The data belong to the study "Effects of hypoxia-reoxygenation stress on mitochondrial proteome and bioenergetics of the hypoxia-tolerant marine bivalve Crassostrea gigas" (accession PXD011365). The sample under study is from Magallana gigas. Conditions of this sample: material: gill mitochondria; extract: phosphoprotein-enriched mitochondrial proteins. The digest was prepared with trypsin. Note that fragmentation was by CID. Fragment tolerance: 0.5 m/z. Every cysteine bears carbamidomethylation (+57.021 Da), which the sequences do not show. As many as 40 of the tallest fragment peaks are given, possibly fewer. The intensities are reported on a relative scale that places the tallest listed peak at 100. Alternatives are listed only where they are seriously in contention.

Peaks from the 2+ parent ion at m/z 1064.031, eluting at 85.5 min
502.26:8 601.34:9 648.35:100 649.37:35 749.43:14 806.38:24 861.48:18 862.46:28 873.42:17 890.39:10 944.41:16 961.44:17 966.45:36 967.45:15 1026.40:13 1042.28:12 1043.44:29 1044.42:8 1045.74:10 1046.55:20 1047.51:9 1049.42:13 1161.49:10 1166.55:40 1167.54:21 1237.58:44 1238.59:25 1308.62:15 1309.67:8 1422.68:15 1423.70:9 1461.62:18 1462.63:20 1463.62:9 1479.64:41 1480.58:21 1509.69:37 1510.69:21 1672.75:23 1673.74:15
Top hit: RNALYSNAAVTCGTPGTFVK, near certain, 99%
Modifications: only the fixed ones | Calculated mass: 2126.0579 Da | Share of listed intensity explained: 89% | Observed mass: 2126.047 Da | Residues whose order the peaks leave open: R1-L4, V10-T11, P15-K20
Ions assigned:
| m/z | ion |
|---|---|
| 601.34 | b5-17 |
| 648.35 | y6 |
| 649.37 | y6 13C |
| 749.43 | y7 |
| 806.38 | y8 |
| 862.46 | a8 |
| 873.42 | b8-17 |
| 890.39 | b8 |
| 944.41 | b9-17 |
| 961.44 | b9 |
| 966.45 | y9 |
| 967.45 | y9 13C |
| 1043.44 | b10-17 |
| 1044.42 | b10-17 13C |
| 1049.42 | y10-18 |
| 1161.49 | b11 |
| 1166.55 | y11 |
| 1167.54 | y11 13C |
| 1237.58 | y12 |
| 1238.59 | y12 13C |
| 1308.62 | y13 |
| 1309.67 | y13 13C |
| 1422.68 | y14 |
| 1423.70 | y14 13C |
| 1461.62 | b14-18 |
| 1462.63 | b14-17 |
| 1463.62 | b14-17 13C |
| 1479.64 | b14 |
| 1480.58 | b14 13C |
| 1509.69 | y15 |
| 1510.69 | y15 13C |
| 1672.75 | y16 |
| 1673.74 | y16 13C |